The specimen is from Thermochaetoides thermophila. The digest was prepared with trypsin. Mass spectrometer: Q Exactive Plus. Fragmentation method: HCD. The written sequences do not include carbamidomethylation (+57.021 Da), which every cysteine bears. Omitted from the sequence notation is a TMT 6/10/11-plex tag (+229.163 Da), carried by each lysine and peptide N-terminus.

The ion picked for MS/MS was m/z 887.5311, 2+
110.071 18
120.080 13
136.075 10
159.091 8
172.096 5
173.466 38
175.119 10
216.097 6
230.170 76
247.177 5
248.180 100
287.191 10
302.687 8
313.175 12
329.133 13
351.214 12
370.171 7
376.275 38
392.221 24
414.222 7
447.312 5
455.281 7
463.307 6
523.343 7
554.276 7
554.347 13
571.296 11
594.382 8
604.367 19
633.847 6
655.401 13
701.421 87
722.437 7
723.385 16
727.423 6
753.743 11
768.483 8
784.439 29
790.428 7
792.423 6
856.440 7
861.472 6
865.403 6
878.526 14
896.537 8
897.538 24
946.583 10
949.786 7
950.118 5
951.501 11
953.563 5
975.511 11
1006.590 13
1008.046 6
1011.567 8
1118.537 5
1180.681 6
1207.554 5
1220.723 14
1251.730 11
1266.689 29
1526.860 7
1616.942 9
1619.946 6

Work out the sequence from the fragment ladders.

Given a precursor m/z of 887.5311 and a charge of 2+, the neutral mass equals 1773.048 Da.

y series, read from the C-terminus, beginning at water plus a proton (19.018):
y1 376.275: +357.257 = K(+229.16)
y2 523.343: +147.068 = F
y3 594.382: +71.039 = A
y4 722.437: +128.055 = Q
y? 878.526: +156.089 = possibly R, or G + V
y? 1006.590: +128.064 = possibly Q, or A + G
y? 1220.723: +214.133 = possibly L/I + T
From the last y ion to the intact peptide (MH+): 553.33 = residues not identified by this step

Starting from a proton (1.007), the b series reads from the N-terminus:
b1 287.191: +286.184 = G with the terminal +229.16
b3 455.281: +168.090 = possibly A + P
b4 554.347: +99.066 = V
b5 655.401: +101.054 = T
b6 768.483: +113.082 = L/I
b? 896.537: +128.054 = possibly Q, or A + G
b? 953.563: +57.026 = G
b? 1180.681: +227.118 = possibly L/I + N, or Q + V
b? 1251.730: +71.049 = A
Final b -> MH+ less water: 504.31 = possibly F + K(+229.16)

Given the precursor mass, the b ion at 953.563 and the y ion at 722.437 break bonds that are 99.06 apart: V

Partial sequence: G{168.090}VTL{128.054}GVQAFK. Any L could be I.

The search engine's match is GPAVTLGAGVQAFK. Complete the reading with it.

168.090 Da is PA, whose residues add up to 168.090.
128.054 Da is GA, whose residues add up to 128.059.
Its calculated mass is 1773.055 Da, and the precursor gives 1773.048.

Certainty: 99%
Fragment assignments: 120.080: immonium F, 230.170: whole tag, 287.191: b1, 376.275: y1, 455.281: b3, 523.343: y2, 554.347: b4, 594.382: y3, 655.401: b5, 722.437: y4, 768.483: b6, 878.526: y6, 896.537: b8, 953.563: b9, 1006.590: y8, 1180.681: b11, 1220.723: y10, 1251.730: b12